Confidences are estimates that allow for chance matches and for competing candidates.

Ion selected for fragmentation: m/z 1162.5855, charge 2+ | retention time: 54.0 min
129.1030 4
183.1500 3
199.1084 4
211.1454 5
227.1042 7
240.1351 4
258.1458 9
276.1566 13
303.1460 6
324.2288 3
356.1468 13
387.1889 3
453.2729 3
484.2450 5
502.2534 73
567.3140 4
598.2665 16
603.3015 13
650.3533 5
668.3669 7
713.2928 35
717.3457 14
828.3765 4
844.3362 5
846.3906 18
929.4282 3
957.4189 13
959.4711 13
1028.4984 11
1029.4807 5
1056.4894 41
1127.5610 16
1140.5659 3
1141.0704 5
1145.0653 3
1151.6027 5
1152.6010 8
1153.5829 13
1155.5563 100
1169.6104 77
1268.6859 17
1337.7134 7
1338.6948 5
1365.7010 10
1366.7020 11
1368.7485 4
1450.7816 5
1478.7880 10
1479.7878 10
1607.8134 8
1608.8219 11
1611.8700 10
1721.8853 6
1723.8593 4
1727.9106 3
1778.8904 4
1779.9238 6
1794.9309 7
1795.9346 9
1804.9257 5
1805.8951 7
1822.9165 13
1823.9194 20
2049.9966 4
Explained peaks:
129.1030: y1-H2O
183.1500: internal PI-CO
199.1084: internal TP
211.1454: internal PI
227.1042: internal PE
258.1458: y2-H2O
276.1566: y2
303.1460: b2-NH3
324.2288: internal PII
356.1468: internal PEE
387.1889: y3-H2O
453.2729: internal PIIE
484.2450: y4-H2O
502.2534: y4
567.3140: internal PIIEN
598.2665: b4
603.3015: y5
668.3669: internal PIIENT
713.2928: b5
717.3457: y6
828.3765: y7-H2O
844.3362: b6
846.3906: y7
929.4282: a7
957.4189: b7
959.4711: y8
1028.4984: a8
1056.4894: b8
1127.5610: a9
1151.6027: y10-H2O
1153.5829: prec-H2O++
1155.5563: b9
1169.6104: y10
1268.6859: y11
1365.7010: b11
1366.7020: b11 iso1
1450.7816: a12
1478.7880: b12
1479.7878: b12 iso1
1607.8134: b13
1608.8219: b13 iso1
1611.8700: y14
1721.8853: b14
1794.9309: a15
1795.9346: a15 iso1
1805.8951: b15-NH3
1822.9165: b15
1823.9194: y16-H2O
Candidate peptides:
  YRYDDMLVVPIIENTPEEK: 0.99
Elemental formula: C104H162N24O34S
Precursor mass error: +6.8 ppm
Taxon: Homo sapiens
Observed mass: 2323.156 Da

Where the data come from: The origin of the sample is Homo sapiens. Note that fragmentation was by HCD.